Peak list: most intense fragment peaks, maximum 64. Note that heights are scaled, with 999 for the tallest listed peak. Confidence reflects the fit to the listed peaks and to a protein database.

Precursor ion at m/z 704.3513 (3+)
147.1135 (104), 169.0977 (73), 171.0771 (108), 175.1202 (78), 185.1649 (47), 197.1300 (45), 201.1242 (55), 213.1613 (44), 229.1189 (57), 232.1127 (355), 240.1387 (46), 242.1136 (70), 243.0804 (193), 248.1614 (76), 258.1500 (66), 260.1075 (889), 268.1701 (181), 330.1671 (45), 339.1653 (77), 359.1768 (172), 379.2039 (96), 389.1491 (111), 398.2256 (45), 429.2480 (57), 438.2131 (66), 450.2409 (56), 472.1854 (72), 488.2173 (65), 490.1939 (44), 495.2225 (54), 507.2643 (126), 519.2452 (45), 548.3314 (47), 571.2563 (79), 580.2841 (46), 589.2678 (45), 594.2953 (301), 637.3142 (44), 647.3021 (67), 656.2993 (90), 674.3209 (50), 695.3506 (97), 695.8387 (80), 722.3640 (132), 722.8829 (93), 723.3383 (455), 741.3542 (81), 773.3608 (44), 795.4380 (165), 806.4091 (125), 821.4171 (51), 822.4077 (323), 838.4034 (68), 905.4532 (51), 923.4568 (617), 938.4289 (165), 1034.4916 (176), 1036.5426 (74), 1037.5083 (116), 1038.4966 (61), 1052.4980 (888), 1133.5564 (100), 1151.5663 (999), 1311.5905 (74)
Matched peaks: 147.1135 [y1] | 248.1614 [y2] | 379.2039 [y3] | 450.2409 [y4] | 507.2643 [y5] | 594.2953 [y6] | 723.3383 [y7] | 822.4077 [y8] | 923.4568 [y9] | 1052.4980 [y10] | 1151.5663 [y11] | 1311.5905 [y12] | 656.2993 [y12²⁺] | 905.4532 [y9-H2O] | 1034.4916 [y10-H2O] | 1133.5564 [y11-H2O] | 647.3021 [y12-H2O²⁺] | 201.1242 [internal TV] | 229.1189 [internal VE] | 232.1127 [internal QM-CO] | 260.1075 [internal QM] | 330.1671 [internal VET] | 359.1768 [internal VC[Carbamidomethyl]V] | 389.1491 [internal C[Carbamidomethyl]VE] | 488.2173 [internal VC[Carbamidomethyl]VE]
What it could be:
  AQMLEKVC[Carbamidomethyl]VETVESGAMTK	99%
PTMs: carbamidomethylation on C8 | Molecular formula: C87H151N23O31S3 | Calculated mass: 2110.0108 Da | Bond coverage: 12 of 18 | Protein's organism: Homo sapiens | Precursor neutral mass: 2110.032 Da | Cleavage: one end was not made by the enzyme

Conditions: Source organism: Homo sapiens. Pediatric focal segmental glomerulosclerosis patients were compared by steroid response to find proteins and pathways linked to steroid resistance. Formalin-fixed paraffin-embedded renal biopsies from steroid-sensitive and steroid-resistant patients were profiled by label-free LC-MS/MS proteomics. Enzymatic digestion was performed using trypsin. The instrument in this experiment was Q Exactive HF; ions were fragmented by HCD.